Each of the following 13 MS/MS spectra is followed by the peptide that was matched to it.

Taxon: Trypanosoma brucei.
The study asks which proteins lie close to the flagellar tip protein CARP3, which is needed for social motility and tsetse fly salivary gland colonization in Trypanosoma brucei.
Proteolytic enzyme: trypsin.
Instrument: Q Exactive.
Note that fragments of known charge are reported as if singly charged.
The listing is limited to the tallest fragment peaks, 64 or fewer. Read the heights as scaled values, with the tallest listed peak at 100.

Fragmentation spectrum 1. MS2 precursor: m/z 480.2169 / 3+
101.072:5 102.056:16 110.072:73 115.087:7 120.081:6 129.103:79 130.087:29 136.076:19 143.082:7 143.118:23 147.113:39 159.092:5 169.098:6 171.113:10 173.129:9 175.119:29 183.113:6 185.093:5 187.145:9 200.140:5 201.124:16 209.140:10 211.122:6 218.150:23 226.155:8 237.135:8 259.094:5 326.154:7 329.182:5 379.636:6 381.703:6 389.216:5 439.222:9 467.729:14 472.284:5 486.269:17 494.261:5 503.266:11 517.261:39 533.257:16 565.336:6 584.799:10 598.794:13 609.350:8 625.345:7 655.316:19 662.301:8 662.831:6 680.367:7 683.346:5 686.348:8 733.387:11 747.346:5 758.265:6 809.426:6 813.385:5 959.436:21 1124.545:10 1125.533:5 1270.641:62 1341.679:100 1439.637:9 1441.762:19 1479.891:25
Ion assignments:
175.119: y1 +R
389.216: y3 +VD
655.316: y5 +HE
813.385: y7 +SA
237.135: b2 +HV
209.140: a2
102.056: imm. E
110.072: imm. H
Peptide: HVEEMSAHEVDR (confidence 0.90)
Molecular formula: C58H91N19O22S; Monoisotopic mass: 1437.6307 Da; Matched intensity: 17%; Backbone bonds with an ion: 5 of 11

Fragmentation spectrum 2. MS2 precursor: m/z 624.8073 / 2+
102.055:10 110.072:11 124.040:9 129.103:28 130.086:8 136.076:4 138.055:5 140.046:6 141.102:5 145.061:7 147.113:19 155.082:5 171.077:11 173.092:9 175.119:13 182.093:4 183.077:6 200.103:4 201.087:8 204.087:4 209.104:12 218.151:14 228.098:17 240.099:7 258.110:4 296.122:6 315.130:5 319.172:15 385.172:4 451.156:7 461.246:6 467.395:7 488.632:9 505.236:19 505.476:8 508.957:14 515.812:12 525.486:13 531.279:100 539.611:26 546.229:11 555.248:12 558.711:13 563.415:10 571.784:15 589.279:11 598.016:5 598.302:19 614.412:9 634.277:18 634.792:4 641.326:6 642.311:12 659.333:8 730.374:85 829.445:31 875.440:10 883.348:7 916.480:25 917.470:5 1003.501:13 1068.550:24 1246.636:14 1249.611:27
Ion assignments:
147.113: y1 +K
218.151: y2 +A
531.279: y5 +PSE
659.333: y6 +Q
730.374: y7 +A
829.445: y8 +V
916.480: y9 +S
1003.501: y10 +S
145.061: b2 +GS
129.103: y1-18
130.086: y1-17
641.326: y6-18
642.311: y6-17
228.098: b3-18
315.130: b4-18
173.092: internal-EA-28
183.077: internal-EA-18
200.103: internal-AQ
201.087: internal-EA
385.172: internal-PSEA
102.055: imm. E
Peptide: GSTSSVAQPSEAK (confidence 0.99)
Molecular formula: C50H85N15O22; Monoisotopic mass: 1247.5994 Da; Matched intensity: 48%; Backbone bonds with an ion: 9 of 12

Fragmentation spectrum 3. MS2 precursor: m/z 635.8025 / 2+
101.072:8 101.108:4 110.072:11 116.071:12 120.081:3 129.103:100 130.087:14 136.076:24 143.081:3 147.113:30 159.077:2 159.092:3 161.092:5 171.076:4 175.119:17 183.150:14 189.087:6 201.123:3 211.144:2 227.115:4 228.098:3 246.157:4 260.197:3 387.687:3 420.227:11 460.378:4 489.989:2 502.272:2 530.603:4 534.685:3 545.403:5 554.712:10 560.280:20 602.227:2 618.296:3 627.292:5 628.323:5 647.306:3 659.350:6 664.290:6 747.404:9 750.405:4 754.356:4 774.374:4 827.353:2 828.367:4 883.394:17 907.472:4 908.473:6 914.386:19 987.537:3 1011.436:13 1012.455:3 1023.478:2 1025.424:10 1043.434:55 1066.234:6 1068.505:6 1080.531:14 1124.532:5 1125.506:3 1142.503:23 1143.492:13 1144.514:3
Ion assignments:
147.113: y1 +K
260.197: y2 +L
420.227: y3 +C[Carbamidomethyl]
664.290: y5 +ED
827.353: y6 +Y
914.386: y7 +S
1043.434: y8 +E
1142.503: y9 +V
129.103: y1-18
130.087: y1-17
1025.424: y8-18
211.144: b2-17
101.108: a1
627.292: parent-17^2
136.076: imm. Y
Peptide: KVESYEDC[Carbamidomethyl]LK (confidence 0.99)
Molecular formula: C54H87N13O20S; Monoisotopic mass: 1269.5911 Da; Matched intensity: 51%; Backbone bonds with an ion: 8 of 9

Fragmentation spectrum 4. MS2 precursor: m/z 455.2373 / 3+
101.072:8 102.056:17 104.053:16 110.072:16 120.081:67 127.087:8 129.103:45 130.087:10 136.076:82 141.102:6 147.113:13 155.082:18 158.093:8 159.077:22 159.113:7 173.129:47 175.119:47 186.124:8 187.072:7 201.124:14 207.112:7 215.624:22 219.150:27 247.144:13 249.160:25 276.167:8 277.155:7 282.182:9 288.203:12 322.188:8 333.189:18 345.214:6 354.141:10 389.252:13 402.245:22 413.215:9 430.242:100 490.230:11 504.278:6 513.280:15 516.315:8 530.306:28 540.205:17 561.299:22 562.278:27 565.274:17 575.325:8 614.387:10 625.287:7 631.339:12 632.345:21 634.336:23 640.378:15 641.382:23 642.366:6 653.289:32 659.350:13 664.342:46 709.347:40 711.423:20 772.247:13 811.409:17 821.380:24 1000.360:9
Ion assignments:
175.119: y1 +R
333.189: y3 +SA
430.242: y4 +P
215.624: y4^2
711.423: y7 +PAL
187.072: b2 +DA
540.205: b5 +SEH
653.289: b6 +L
821.380: b8 +PA
158.093: y1-17
413.215: y4-17
207.112: y4-17^2
159.077: a2
282.182: internal-LPA
354.141: internal-SEH
102.056: imm. E
110.072: imm. H
Peptide: DASEHLPALPSAR (confidence 0.99)
Molecular formula: C58H94N18O20; Monoisotopic mass: 1362.6892 Da; Matched intensity: 30%; Backbone bonds with an ion: 7 of 12

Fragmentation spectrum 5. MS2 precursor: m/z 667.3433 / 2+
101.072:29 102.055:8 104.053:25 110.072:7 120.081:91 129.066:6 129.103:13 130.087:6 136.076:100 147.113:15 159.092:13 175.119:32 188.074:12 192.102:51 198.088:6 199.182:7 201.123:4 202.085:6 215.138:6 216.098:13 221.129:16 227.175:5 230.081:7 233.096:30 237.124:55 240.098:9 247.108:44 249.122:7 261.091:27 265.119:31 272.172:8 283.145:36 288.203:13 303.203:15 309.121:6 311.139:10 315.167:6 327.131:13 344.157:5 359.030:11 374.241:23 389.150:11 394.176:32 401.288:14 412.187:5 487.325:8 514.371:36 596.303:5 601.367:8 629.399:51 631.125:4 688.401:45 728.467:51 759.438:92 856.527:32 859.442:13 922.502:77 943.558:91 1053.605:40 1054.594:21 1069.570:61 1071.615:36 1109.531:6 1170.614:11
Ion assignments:
147.113: y1 +K
303.203: y3 +GV
374.241: y4 +A
487.325: y5 +L
601.367: y6 +N
688.401: y7 +S
759.438: y8 +A
922.502: y9 +Y
1069.570: y10 +F
1170.614: y11 +T
265.119: b2 +YT
412.187: b3 +F
129.103: y1-18
130.087: y1-17
247.108: b2-18
394.176: b3-18
237.124: a2
101.072: internal-AG-28
129.066: internal-AG
221.129: internal-TF-28
249.122: internal-TF
283.145: internal-FY-28
311.139: internal-FY
315.167: internal-SNL
120.081: imm. F
136.076: imm. Y
Peptide: YTFYASNLAGVK (confidence 0.99)
Molecular formula: C63H92N14O18; Monoisotopic mass: 1332.6714 Da; Matched intensity: 53%; Backbone bonds with an ion: 10 of 11

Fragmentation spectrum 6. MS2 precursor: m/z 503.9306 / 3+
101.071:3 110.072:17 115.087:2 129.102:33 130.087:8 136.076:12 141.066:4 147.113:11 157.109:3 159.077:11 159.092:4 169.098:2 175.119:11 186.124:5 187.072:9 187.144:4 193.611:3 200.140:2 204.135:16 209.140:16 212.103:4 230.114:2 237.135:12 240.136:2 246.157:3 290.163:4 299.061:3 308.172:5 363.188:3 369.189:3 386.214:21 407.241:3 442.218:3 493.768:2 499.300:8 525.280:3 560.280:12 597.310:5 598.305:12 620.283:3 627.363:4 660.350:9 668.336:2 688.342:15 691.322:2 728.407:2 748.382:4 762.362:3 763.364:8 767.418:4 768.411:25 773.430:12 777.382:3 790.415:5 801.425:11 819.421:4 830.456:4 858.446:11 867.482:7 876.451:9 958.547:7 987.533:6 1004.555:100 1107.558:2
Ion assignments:
175.119: y1 +R
386.214: y3 +PN
193.611: y3^2
499.300: y4 +L
627.363: y5 +Q
728.407: y6 +T
187.072: b2 +AD
668.336: b7
442.218: b9^2 +NT
157.109: y1-18
369.189: y3-17
159.077: a2
230.114: a3
101.071: imm. Q
Peptide: ADAKPNANTQLPNR (confidence 0.99)
Molecular formula: C62H104N22O22; Monoisotopic mass: 1508.7696 Da; Matched intensity: 15%; Backbone bonds with an ion: 7 of 13

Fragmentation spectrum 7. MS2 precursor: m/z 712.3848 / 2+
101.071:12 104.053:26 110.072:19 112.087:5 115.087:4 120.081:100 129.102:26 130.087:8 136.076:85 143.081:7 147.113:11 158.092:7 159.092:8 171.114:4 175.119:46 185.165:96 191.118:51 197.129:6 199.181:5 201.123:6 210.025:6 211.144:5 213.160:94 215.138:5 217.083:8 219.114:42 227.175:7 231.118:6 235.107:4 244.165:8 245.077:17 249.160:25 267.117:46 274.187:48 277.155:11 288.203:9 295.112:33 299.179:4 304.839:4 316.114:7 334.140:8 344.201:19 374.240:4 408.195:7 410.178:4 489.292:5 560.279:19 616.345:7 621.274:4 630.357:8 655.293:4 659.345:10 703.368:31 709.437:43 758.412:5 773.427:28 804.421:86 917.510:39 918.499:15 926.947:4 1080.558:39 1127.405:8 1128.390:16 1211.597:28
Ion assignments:
147.113: y1 +K
374.240: y3 +NI
616.345: y5 +QN
703.368: y6 +S
804.421: y7 +T
917.510: y8 +L
1080.558: y9 +Y
1211.597: y10 +M
213.160: b2 +LV
344.201: b3 +M
129.102: y1-18
130.087: y1-17
185.165: a2
197.129: internal-LT-18
215.138: internal-LT
231.118: internal-VM
249.160: internal-YL-28
267.117: internal-MY-28
277.155: internal-YL
295.112: internal-MY
408.195: internal-MYL
101.071: imm. Q
104.053: imm. M
136.076: imm. Y
Peptide: LVMYLTSQNNIK (confidence 0.99)
Molecular formula: C63H106N16O19S; Monoisotopic mass: 1422.7541 Da; Matched intensity: 55%; Backbone bonds with an ion: 8 of 11

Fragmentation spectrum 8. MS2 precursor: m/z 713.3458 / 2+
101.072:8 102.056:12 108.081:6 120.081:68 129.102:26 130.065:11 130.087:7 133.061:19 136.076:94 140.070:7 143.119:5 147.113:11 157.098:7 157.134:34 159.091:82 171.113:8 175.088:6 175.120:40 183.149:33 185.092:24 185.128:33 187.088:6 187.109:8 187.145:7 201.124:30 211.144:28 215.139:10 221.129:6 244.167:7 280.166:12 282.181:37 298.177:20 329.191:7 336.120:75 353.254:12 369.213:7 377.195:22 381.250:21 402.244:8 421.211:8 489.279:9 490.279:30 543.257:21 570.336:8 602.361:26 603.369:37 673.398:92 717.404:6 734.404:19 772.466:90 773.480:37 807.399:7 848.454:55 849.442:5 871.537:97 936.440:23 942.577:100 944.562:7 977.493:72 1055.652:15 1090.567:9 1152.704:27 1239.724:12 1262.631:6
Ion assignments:
175.120: y1 +R
377.195: y3 +AM
490.279: y4 +L
603.369: y5 +I
734.404: y6 +M
848.454: y7 +N
977.493: y8 +E
1090.567: y9 +I
1262.631: y11 +GD
336.120: b3 +YGD
102.056: imm. E
136.076: imm. Y
Peptide: YGDIENMILAMR (confidence 0.99)
Molecular formula: C61H100N16O19S2; Monoisotopic mass: 1424.6792 Da; Matched intensity: 28%; Backbone bonds with an ion: 9 of 11

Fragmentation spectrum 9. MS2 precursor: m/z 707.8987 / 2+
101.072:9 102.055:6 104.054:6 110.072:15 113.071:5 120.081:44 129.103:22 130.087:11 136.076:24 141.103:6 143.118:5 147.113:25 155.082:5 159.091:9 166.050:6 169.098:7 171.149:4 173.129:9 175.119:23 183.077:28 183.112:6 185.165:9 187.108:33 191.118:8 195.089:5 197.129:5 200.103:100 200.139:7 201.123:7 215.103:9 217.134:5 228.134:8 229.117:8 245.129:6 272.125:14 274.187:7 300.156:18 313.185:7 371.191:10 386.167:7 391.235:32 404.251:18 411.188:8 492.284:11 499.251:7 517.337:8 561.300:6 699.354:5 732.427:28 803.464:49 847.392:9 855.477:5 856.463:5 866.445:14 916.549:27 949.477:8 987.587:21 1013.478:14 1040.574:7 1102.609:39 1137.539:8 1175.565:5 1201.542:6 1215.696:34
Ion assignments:
147.113: y1 +K
404.251: y4 +SAV
517.337: y5 +I
732.427: y7 +SQ
803.464: y8 +A
916.549: y9 +L
987.587: y10 +A
1102.609: y11 +D
1215.696: y12 +I
200.103: b2 +AQ
313.185: b3 +I
499.251: b5 +DA
129.103: y1-18
130.087: y1-17
183.077: b2-17
411.188: b4-17
173.129: internal-IS-28
183.112: internal-IS-18
201.123: internal-IS
229.117: internal-ID
300.156: internal-IDA
371.191: internal-DALA
101.072: imm. Q
Peptide: AQIDALASQISAVK (confidence 0.99)
Molecular formula: C61H107N17O21; Monoisotopic mass: 1413.7827 Da; Matched intensity: 54%; Backbone bonds with an ion: 9 of 13

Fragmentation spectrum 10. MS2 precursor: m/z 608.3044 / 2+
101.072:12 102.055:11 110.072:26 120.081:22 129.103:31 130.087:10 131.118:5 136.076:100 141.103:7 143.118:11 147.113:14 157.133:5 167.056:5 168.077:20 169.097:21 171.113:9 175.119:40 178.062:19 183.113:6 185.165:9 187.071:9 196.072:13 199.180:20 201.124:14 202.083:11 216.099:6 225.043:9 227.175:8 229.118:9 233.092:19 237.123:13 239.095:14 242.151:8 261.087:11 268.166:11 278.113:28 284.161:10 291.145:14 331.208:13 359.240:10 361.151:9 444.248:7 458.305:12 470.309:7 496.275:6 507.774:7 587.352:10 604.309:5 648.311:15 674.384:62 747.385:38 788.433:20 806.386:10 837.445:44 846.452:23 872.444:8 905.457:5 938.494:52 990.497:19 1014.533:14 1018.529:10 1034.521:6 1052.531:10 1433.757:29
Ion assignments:
175.119: y1 +R
359.240: y3 +AL
458.305: y4 +V
587.352: y5 +E
674.384: y6 +S
837.445: y7 +Y
938.494: y8 +T
1052.531: y9 +N
278.113: b2 +YN
1034.521: y9-18
261.087: b2-17
361.151: b3-18
102.055: imm. E
136.076: imm. Y
Peptide: YNTYSEVALR (confidence 0.99)
Molecular formula: C54H82N14O18; Monoisotopic mass: 1214.5932 Da; Matched intensity: 38%; Backbone bonds with an ion: 8 of 9

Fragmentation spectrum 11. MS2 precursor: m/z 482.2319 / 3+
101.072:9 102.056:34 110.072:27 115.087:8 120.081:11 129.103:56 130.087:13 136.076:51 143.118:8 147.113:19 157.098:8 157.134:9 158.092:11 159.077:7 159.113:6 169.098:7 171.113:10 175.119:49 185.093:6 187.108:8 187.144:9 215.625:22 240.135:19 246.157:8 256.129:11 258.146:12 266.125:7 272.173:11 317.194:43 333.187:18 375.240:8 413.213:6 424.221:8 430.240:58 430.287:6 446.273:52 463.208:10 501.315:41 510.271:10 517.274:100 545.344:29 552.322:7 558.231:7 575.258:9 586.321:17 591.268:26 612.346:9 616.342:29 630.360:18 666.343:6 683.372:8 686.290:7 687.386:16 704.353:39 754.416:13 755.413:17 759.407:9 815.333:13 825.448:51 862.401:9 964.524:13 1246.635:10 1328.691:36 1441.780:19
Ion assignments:
175.119: y1 +R
246.157: y2 +A
317.194: y3 +A
501.315: y5 +AL
630.360: y6 +E
759.407: y7 +E
558.231: b4
686.290: b5 +Q
815.333: b6 +E
158.092: y1-17
612.346: y6-18
591.268: b10-18^2
101.072: imm. Q
102.056: imm. E
110.072: imm. H
136.076: imm. Y
Peptide: YEHQQEEALAAR (confidence 0.99)
Molecular formula: C61H93N19O22; Monoisotopic mass: 1443.6743 Da; Matched intensity: 29%; Backbone bonds with an ion: 7 of 11

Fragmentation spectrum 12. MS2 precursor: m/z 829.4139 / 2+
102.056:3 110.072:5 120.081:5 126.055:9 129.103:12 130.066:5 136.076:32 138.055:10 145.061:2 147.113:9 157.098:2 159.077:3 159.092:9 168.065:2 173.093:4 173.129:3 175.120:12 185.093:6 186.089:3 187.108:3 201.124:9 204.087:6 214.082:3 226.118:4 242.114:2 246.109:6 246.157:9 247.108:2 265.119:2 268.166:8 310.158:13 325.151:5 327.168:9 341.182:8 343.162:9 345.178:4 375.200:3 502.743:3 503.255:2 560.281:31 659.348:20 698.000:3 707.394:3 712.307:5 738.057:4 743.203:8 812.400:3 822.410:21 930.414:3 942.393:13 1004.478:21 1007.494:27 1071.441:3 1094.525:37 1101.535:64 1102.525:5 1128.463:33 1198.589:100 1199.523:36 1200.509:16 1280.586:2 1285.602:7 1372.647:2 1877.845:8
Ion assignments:
175.120: y1 +R
1004.478: y9
502.743: y9^2
1101.535: y10 +P
1198.589: y11 +P
1285.602: y12 +S
1372.647: y13 +S
173.093: b2 +AT
268.166: b3-18
242.114: internal-PSG
102.056: imm. E
120.081: imm. F
Peptide: ATLSSPPPSGPQSFER (confidence 0.90)
Molecular formula: C72H112N20O25; Monoisotopic mass: 1656.8107 Da; Matched intensity: 32%; Backbone bonds with an ion: 7 of 15

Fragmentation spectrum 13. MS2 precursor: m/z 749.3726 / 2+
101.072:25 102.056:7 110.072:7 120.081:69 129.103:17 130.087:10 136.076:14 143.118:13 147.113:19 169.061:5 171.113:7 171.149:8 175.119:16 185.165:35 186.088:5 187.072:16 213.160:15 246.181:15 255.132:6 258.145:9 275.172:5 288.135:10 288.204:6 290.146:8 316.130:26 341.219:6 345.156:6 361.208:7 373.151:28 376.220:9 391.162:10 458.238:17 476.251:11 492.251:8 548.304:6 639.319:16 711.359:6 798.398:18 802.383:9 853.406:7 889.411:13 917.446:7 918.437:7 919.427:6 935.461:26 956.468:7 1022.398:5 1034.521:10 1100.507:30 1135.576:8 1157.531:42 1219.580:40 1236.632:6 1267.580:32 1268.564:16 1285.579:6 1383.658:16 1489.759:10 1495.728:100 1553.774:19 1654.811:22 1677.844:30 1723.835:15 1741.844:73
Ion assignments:
147.113: y1 +K
246.181: y2 +V
361.208: y3 +D
492.251: y4 +M
639.319: y5 +F
802.383: y6 +Y
889.411: y7 +S
1100.507: y9 +PN
1157.531: y10 +G
1285.579: y11 +Q
213.160: b2 +LV
341.219: b3 +Q
129.103: y1-18
130.087: y1-17
1267.580: y11-18
1268.564: y11-17
185.165: a2
101.072: imm. Q
120.081: imm. F
136.076: imm. Y
Peptide: LVQGPNSYFMDVK (confidence 0.99)
Molecular formula: C68H104N16O20S; Monoisotopic mass: 1496.7334 Da; Matched intensity: 37%; Backbone bonds with an ion: 10 of 12